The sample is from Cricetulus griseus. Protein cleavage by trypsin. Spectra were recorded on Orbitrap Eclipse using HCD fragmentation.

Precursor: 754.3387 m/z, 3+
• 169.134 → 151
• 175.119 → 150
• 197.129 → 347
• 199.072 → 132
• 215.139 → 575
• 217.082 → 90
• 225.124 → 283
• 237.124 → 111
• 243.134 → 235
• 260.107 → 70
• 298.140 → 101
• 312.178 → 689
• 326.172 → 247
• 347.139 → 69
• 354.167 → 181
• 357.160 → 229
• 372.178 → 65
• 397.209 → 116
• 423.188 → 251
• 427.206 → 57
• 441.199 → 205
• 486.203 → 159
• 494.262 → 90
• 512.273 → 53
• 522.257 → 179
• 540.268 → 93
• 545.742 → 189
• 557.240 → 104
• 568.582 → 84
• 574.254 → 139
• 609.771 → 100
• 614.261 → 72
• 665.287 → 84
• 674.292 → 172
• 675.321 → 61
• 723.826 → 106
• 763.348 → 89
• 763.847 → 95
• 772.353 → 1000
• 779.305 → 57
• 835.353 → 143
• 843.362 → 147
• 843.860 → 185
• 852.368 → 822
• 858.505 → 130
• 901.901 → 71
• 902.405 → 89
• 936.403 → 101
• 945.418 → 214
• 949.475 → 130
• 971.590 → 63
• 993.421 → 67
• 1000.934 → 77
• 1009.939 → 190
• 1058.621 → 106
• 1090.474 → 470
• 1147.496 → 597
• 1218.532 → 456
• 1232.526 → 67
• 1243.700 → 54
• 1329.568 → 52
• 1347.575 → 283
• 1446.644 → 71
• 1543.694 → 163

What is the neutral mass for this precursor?
Take the m/z, subtract 1.00728, multiply what remains by 3, and you get 2259.994 Da.

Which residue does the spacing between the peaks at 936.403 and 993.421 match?
The spacing of 57.018 matches glycine (G), whose residue mass is 57.021.

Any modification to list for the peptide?
Yes, specifically carbamidomethylation on C6 and carbamidomethylation on C15.

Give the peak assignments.
175.119 (y1) | 312.178 (y2) | 427.206 (y3) | 675.321 (y5) | 835.353 (y6) | 936.403 (y7) | 993.421 (y8) | 1090.474 (y9) | 545.742 (y9++) | 1147.496 (y10) | 574.254 (y10++) | 1218.532 (y11) | 609.771 (y11++) | 1347.575 (y12) | 674.292 (y12++) | 1446.644 (y13) | 723.826 (y13++) | 1543.694 (y14) | 772.353 (y14++) | 852.368 (y15++) | 901.901 (y16++) | 945.418 (y17++) | 1009.939 (y18++) | 243.134 (b2) | 372.178 (b3) | 1329.568 (y12-H2O) | 665.287 (y12-H2O++) | 763.348 (y14-H2O++) | 763.847 (y14-NH3++) | 843.362 (y15-H2O++) | 843.860 (y15-NH3++) | 1000.934 (y18-H2O++) | 225.124 (b2-H2O) | 354.167 (b3-H2O) | 441.199 (b4-H2O) | 540.268 (b5-H2O) | 215.139 (a2) | 169.134 (internal PV-CO) | 197.129 (internal PV) | 199.072 (internal ES-H2O) | 217.082 (internal ES) | 260.107 (internal VC(cam)) | 326.172 (internal PVE) | 347.139 (internal SVC(cam)) | 357.160 (internal VC(cam)P) | 397.209 (internal PVEA) | 486.203 (internal C(cam)PVE) | 902.405 (y16++ M+1)

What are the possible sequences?
1) ELESVC(cam)PVEAGPGTC(cam)TFDHR | near certain